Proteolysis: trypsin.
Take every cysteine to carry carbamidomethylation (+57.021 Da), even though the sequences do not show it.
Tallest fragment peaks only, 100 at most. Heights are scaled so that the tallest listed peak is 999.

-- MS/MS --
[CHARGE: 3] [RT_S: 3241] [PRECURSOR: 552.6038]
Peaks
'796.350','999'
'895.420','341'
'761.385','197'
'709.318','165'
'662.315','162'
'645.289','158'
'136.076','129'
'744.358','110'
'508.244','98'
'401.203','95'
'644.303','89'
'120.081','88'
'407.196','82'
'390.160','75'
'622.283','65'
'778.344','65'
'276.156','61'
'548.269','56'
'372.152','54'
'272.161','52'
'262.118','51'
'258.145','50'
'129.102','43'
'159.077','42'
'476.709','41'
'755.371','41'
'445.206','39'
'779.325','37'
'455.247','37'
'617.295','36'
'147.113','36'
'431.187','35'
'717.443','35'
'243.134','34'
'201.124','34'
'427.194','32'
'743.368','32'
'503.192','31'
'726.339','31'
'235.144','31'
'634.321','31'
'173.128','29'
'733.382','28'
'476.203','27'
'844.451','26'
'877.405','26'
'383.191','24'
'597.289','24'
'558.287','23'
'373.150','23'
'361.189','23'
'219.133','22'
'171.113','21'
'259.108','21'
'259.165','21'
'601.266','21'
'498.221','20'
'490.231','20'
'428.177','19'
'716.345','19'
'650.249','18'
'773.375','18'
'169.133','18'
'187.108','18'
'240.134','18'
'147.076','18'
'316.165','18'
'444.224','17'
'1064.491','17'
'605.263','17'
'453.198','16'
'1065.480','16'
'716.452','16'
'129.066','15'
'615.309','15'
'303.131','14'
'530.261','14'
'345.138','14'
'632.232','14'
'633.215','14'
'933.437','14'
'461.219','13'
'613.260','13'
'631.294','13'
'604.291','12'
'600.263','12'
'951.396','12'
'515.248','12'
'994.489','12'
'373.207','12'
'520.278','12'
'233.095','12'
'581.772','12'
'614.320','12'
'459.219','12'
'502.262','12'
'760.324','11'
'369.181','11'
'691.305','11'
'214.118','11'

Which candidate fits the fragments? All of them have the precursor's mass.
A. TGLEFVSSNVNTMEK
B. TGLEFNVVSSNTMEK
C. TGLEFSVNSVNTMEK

The answer is B.

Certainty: 99%
Annotation:
m/z 147.113: y(1)
m/z 276.156: y(2)
m/z 407.196: y(3)
m/z 508.244: y(4)
m/z 622.283: y(5)
m/z 709.318: y(6)
m/z 796.350: y(7)
m/z 895.420: y(8)
m/z 994.489: y(9)
m/z 159.077: b(2)
m/z 272.161: b(3)
m/z 401.203: b(4)
m/z 548.269: b(5)
m/z 662.315: b(6)
m/z 761.385: b(7)
m/z 129.102: y(1)-H2O
m/z 258.145: y(2)-H2O
m/z 490.231: y(4)-H2O
m/z 605.263: y(5)-NH3
m/z 303.131: y(5)-NH3++
m/z 691.305: y(6)-H2O
m/z 778.344: y(7)-H2O
m/z 779.325: y(7)-NH3
m/z 877.405: y(8)-H2O
m/z 383.191: b(4)-H2O
m/z 530.261: b(5)-H2O
m/z 644.303: b(6)-H2O
m/z 645.289: b(6)-NH3
m/z 743.368: b(7)-H2O
m/z 744.358: b(7)-NH3
m/z 373.207: a(4)
m/z 520.278: a(5)
m/z 634.321: a(6)
m/z 171.113: internal GL
m/z 187.108: internal VS
m/z 214.118: internal NV
m/z 233.095: internal TM
m/z 243.134: internal LE
m/z 262.118: internal FN
m/z 361.189: internal FNV
m/z 390.160: internal SSNT
m/z 120.081: imm F